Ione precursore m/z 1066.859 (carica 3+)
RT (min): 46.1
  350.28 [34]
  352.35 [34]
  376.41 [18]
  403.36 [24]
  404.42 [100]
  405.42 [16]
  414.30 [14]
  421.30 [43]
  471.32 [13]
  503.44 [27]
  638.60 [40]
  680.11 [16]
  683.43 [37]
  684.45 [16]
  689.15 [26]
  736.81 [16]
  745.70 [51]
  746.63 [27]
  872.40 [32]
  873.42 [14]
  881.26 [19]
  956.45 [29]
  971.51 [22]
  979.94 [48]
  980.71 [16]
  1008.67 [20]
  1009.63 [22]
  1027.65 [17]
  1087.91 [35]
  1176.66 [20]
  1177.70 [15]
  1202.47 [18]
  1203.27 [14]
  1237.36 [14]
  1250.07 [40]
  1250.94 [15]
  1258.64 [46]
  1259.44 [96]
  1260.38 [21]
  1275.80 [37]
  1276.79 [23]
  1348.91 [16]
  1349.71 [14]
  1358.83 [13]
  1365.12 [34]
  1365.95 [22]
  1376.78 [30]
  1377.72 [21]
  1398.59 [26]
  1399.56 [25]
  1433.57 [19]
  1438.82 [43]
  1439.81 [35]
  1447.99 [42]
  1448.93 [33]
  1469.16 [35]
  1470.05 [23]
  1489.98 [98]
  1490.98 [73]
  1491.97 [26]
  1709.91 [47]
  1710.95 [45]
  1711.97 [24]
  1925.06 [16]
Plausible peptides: {"[iTRAQ8plex]-VVGGRENGSDTLPSSPGSGDQTLPDHAPF": "probable"}
Mods: an iTRAQ 8-plex tag on the N-terminus
Formula: C129[13C]7H212N39[15N]O49
Calculated mass: 3197.5532 Da
Bond coverage: 12 of 28
Protein: Tumor protein D54 (Tpd52l2, Q6PCT3)
Precursor neutral mass: 3197.555 Da
Fragment assignments: {"376.41": "a1", "404.42": "b1", "405.42": "b1 M+1", "471.32": "y4", "503.44": "b2", "638.60": "b10^2", "683.43": "y6", "684.45": "y6 M+1", "689.15": "b11^2", "745.70": "b12^2", "881.26": "b15^2", "979.94": "b27^3", "1008.67": "y9-17", "1087.91": "b20^2", "1202.47": "b22^2", "1258.64": "b23^2", "1275.80": "b10", "1276.79": "b10 M+1", "1348.91": "y27^2", "1358.83": "b11-18", "1365.12": "b25^2", "1376.78": "b11", "1377.72": "b11 M+1", "1398.59": "y28^2", "1433.57": "b26^2", "1438.82": "y14", "1439.81": "y14 M+1", "1469.16": "b27^2", "1489.98": "b12", "1490.98": "b12 M+1", "1709.91": "y17", "1710.95": "y17 M+1"}

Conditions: Sample source (organism): Rattus rattus. For digestion, trypsin was used. The instrument in this experiment was LTQ Orbitrap Velos; ions were fragmented by CID. Expect fragment mass errors of up to 0.5 m/z.